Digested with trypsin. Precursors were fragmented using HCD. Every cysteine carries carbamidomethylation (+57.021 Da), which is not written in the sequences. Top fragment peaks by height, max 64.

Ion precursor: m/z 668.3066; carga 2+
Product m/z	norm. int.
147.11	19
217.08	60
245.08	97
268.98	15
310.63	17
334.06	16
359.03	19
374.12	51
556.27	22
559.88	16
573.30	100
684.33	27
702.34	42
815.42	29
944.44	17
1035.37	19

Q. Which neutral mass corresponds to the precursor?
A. In daltons, 1334.599, from (m/z − 1.00728) × 2.

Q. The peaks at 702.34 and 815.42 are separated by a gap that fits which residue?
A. The peaks are 113.08 apart, matching leucine or isoleucine (L/I) with residue mass 113.08.

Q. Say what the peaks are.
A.
147.11  y1 +K
573.30  y5
702.34  y6 +E
815.42  y7 +I
245.08  b2 +DE
374.12  b3 +E
556.27  y5-NH3
684.33  y6-H2O
217.08  a2

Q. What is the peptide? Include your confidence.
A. DEEFIEPNNTK
Confidence: 99%

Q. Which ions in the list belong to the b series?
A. b2 and b3.

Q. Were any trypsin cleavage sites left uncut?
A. No missed sites.

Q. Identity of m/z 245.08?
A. Peak at m/z 245.08, assigned b2: the first 2 residues (DE), charge 1+.

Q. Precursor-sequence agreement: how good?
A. Compared with the calculated m/z (668.3068), the error amounts to -0.3 ppm.